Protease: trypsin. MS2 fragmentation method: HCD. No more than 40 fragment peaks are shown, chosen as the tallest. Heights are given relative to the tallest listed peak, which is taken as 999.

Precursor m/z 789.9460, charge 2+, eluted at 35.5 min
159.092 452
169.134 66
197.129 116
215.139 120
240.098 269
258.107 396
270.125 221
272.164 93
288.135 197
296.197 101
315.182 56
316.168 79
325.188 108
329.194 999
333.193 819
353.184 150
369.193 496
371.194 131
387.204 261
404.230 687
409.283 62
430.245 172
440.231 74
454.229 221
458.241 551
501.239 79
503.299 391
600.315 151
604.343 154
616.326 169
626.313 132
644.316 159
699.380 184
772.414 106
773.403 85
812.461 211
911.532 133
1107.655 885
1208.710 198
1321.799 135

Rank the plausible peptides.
{"EQITPVVLVVGDPGR": "99%"}

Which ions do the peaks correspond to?
329.19 y3, 501.24 y5, 600.32 y6, 699.38 y7, 812.46 y8, 911.53 y9, 1107.66 y11, 1208.71 y12, 1321.80 y13, 258.11 b2, 371.19 b3, 240.10 b2-H2O, 353.18 b3-H2O, 454.23 b4-H2O, 169.13 internal-PV-CO, 197.13 internal-PV, 215.14 internal-IT, 296.20 internal-PVV, 409.28 internal-PVVL

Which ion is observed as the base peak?
The peak at m/z 329.194 is the ion y3, which here means the last 3 residues (PGR), charge 1+.

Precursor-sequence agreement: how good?
The theoretical m/z is 789.9461, which gives an error of -0.2 ppm.

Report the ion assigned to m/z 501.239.
Ion y5 is the peak at m/z 501.239: the last 5 residues (GDPGR), charge 1+.

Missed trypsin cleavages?
None were missed.